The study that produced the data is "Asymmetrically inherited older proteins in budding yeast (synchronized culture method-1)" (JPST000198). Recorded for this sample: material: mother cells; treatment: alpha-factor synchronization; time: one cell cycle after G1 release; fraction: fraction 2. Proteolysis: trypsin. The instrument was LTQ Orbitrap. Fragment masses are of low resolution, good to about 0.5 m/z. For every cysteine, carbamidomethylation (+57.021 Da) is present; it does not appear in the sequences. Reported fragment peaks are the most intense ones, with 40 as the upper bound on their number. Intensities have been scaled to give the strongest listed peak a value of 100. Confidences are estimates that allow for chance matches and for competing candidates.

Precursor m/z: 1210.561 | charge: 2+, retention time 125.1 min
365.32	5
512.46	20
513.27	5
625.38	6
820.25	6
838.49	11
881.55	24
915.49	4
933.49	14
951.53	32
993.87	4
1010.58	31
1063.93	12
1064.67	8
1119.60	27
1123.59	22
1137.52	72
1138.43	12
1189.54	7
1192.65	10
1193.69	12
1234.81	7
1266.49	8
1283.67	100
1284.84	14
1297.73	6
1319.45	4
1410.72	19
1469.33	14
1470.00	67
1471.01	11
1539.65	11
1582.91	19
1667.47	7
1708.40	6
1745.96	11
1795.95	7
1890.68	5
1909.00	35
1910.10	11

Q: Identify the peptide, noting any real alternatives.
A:
* GETEEEYLWCIEQQLFAFK | 0.99

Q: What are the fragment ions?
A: 365.32 = y3+, 512.46 = y4+, 625.38 = y5+, 881.55 = y7+, 1010.58 = y8+, 1123.59 = y9+, 1283.67 = y10+, 1470.00 = y11+, 1582.91 = y12+, 1745.96 = y13+, 838.49 = b7+, 951.53 = b8+, 1137.52 = b9+, 1297.73 = b10+, 1410.72 = b11+, 1539.65 = b12+, 1795.95 = b14+, 1909.00 = b15+, 820.25 = b7-H2O+, 933.49 = b8-H2O+, 1119.60 = b9-H2O+, 1890.68 = b15-H2O+, 513.27 = y4+ 13C, 1138.43 = b9+ 13C, 1284.84 = y10+ 13C, 1471.01 = y11+ 13C, 1910.10 = b15+ 13C

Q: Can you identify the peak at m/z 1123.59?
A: That peak, m/z 1123.59, is y9+: the last 9 residues (IEQQLFAFK), charge 1+.

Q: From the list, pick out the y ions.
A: y3, y4, y5, y7, y8, y9, y10, y11, y12 and y13.